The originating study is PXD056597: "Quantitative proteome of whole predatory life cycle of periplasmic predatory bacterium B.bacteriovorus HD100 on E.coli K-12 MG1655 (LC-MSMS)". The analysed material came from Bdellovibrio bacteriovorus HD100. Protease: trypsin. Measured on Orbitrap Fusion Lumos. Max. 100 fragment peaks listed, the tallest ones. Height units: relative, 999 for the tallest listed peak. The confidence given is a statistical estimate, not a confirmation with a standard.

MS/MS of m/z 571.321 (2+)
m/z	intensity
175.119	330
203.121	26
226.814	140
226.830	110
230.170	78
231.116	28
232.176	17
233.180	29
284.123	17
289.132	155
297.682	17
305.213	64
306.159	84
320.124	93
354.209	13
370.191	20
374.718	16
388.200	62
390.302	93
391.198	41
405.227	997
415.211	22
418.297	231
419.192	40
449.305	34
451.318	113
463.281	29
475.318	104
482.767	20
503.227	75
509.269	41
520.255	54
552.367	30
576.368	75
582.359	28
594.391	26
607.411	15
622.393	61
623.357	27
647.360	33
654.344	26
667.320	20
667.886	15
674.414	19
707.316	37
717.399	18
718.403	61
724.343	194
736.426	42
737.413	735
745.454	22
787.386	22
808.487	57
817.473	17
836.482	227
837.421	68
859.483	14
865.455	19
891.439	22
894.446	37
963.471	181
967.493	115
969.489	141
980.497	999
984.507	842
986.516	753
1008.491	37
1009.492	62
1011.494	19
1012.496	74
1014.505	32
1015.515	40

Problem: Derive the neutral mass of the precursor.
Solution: The m/z less the proton mass (1.00728), all multiplied by 2, is 1140.627 Da.

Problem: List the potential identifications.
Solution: [TMTpro]-IGFDVMR
Probability: 99%

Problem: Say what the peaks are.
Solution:
y1 175.119
internal VM-CO 203.121
internal VM 231.116
y2-NH3 289.132
whole tag 305.213
y2 306.159
internal GFD 320.124
y3-NH3 388.200
a1 390.302
y3 405.227
b1 418.297
internal GFDV 419.192
b2 475.318
y4-NH3 503.227
y4 520.255
a3 594.391
b3 622.393
y5 667.320
y6-NH3 707.316
y6 724.343
b4 737.413
a5 808.487
b5 836.482